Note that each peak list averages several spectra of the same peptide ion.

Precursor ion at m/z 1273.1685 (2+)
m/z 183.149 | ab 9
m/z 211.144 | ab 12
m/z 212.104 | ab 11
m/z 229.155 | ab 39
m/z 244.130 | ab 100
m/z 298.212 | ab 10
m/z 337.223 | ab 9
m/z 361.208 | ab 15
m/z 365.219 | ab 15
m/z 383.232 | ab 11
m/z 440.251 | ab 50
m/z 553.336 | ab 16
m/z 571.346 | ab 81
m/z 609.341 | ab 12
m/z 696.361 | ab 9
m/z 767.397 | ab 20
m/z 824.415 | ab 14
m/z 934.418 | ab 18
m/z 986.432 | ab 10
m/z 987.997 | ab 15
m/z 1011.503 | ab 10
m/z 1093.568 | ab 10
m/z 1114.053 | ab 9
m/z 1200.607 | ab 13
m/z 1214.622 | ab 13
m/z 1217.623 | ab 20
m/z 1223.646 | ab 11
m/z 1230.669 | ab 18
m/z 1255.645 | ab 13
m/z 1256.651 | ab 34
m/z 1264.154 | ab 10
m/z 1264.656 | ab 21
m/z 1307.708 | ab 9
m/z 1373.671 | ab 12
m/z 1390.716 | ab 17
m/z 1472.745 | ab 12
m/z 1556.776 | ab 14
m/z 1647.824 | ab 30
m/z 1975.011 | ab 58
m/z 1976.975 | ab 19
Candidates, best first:
  SYQGTLILISHDRDFLDPIVDK (confidence 60%)
Assigned peaks:
ion	m/z
int(PI-CO)	183.149
int(PI)	211.144
y2-H2O	244.130
y3	361.208
y5-H2O	553.336
y5	571.346
b17(2+)	987.997
y10-NH3	1200.607
p-H2O(2+)	1264.154
p-NH3(2+)	1264.656
y13	1556.776
b17	1975.011

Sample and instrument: Sample origin: Escherichia coli. The fragments were produced by HCD.